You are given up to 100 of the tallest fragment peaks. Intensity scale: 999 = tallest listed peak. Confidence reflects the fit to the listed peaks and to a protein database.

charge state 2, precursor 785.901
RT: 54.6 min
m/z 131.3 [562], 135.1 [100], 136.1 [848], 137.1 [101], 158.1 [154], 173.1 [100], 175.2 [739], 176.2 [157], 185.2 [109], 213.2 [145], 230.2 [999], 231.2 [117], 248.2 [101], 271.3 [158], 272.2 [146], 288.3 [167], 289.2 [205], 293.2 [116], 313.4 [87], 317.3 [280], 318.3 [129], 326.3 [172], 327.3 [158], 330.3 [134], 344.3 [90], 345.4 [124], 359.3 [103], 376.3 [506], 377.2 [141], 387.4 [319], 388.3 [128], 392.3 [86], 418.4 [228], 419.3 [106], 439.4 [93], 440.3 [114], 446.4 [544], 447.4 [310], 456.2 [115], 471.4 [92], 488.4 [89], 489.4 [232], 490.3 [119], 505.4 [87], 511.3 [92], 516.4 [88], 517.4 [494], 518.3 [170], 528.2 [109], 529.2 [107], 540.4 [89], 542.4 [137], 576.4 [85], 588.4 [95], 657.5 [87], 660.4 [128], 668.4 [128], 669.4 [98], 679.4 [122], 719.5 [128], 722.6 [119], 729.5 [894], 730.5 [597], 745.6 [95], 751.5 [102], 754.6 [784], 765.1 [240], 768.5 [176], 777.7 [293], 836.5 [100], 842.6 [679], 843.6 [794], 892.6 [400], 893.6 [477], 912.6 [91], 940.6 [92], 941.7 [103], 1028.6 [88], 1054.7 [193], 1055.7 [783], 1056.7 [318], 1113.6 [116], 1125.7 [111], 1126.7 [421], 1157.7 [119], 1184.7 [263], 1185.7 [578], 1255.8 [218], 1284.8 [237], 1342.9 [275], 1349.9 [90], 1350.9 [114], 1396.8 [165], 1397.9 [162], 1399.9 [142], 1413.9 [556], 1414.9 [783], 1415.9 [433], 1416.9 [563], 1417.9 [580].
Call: (+229.16)-SEAPDYYEVIR (high, 99%)
Modified residues: a TMT 6/10/11-plex tag on the N-terminus; Matched intensity: 34%; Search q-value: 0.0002; Source protein: Histone acetyltransferase KAT2A (KAT2A, Q92830); Protein's organism: Homo sapiens; Precursor neutral mass: 1569.787 Da; Stretches of unproven order: P4-D5
Peaks accounted for: 175.2 (y1), 288.3 (y2), 387.4 (y3), 516.4 (y4), 679.4 (y5), 842.6 (y6), 1054.7 (y8), 1125.7 (y9), 317.3 (b1), 446.4 (b2), 517.4 (b3), 729.5 (b5), 892.6 (b6), 1055.7 (b7), 1184.7 (b8), 1396.8 (b10), 271.3 (y2-NH3), 940.6 (y7-NH3), 418.4 (a2), 489.4 (a3), 136.1 (imm. Y), 518.3 (b3 iso1), 1056.7 (b7 iso1), 1397.9 (b10 iso1)

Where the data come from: The sample analysed here came from Homo sapiens. The proteins were cleaved with trypsin. Fragmentation was carried out by HCD, with Orbitrap Fusion as the instrument. Fragments were measured at unit resolution, so match them within 0.5 m/z.